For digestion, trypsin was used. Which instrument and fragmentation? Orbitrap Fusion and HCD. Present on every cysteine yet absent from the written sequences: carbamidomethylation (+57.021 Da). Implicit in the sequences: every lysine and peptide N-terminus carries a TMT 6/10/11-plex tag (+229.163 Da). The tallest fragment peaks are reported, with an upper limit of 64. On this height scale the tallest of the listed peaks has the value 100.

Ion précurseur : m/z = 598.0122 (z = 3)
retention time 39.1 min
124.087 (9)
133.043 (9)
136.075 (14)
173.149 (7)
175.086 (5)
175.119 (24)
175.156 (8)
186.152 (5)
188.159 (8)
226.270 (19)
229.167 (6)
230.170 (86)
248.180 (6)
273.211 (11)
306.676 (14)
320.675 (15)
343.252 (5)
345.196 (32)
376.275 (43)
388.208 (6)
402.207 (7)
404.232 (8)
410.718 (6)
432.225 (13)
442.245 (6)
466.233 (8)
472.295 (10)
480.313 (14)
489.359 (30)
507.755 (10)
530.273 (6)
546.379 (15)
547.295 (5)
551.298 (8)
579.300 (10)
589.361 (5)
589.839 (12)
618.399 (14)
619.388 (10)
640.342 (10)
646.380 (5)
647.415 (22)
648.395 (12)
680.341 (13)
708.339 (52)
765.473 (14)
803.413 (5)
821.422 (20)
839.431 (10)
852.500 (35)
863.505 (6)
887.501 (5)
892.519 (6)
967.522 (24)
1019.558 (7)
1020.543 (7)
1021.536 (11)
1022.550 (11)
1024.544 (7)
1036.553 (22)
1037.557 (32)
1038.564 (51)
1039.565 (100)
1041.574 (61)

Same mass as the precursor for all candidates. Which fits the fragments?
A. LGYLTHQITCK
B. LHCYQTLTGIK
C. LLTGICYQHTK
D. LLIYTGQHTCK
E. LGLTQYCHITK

B

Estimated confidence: very high
Matched peaks:
376.275	y1
489.359	y2
546.379	y3
343.252	b1
480.313	b2
640.342	b3
320.675	b3++
803.413	b4
402.207	b4++
466.233	b5++
507.755	b6-H2O++
133.043	imm C(cam)
136.075	imm Y
230.170	tag ion